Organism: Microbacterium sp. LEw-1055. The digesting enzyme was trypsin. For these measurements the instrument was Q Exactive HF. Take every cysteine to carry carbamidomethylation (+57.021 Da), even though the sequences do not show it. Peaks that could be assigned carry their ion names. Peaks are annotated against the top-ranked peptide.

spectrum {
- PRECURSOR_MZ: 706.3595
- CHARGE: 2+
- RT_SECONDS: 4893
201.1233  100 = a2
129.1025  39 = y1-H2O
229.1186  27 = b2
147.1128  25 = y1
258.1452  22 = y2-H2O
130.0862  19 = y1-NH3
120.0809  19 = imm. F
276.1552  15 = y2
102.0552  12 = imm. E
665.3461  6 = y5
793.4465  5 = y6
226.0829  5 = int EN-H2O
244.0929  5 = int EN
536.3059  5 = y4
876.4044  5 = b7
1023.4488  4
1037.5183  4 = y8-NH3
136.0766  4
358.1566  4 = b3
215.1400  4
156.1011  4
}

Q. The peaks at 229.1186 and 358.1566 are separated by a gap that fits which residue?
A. Peak-to-peak difference 129.0380; matches glutamate (E), residue mass 129.0426.

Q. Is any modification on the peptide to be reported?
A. No, there is none to report.

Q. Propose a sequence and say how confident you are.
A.
* DLENFKEFIEK (0.99)